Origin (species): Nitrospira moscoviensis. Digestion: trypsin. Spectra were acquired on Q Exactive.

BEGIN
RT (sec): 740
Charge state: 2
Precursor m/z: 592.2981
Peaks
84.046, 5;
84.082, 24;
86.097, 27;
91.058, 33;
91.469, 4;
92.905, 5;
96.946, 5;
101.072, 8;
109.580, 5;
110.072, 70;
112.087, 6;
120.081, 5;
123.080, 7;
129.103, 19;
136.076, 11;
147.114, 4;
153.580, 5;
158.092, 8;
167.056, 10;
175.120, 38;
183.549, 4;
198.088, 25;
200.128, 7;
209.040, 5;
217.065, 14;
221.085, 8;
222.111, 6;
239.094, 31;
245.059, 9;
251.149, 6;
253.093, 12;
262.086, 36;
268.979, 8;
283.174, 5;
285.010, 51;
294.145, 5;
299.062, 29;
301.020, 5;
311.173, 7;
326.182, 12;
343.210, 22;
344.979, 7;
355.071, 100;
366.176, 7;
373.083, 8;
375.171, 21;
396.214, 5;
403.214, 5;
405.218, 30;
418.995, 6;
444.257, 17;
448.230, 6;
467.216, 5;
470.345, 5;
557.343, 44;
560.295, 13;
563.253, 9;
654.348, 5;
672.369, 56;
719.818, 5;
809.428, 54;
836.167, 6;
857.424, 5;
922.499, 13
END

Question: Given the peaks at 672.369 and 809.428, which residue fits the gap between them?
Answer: The separation is 137.059, consistent with histidine (H) at residue mass 137.059.

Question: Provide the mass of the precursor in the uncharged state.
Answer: Mass (neutral) 1182.582 Da, computed as (m/z − 1.00728) × 2.

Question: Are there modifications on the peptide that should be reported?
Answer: Yes, this peptide has oxidation on M1.

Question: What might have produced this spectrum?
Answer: M(+15.99)NLHDLTPAR (99%)

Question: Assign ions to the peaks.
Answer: immonium H (110.072), y6 (672.369), y7 (809.428), y5 (557.343), y1 (175.120), b2 (262.086), y7^2+ (405.218), immonium L/I (86.097), b2-CH4SO (198.088), y3 (343.210), b3 (375.171), y4 (444.257), y3-NH3 (326.182), int(HD) (253.093), b2-NH3 (245.059), y1-NH3 (158.092), int(LHD) (366.176), b3-CH4SO (311.173), immonium R-NH3 (112.087), b4-CH4SO (448.230), int(LH) (251.149), y7-H2O^2+ (396.214)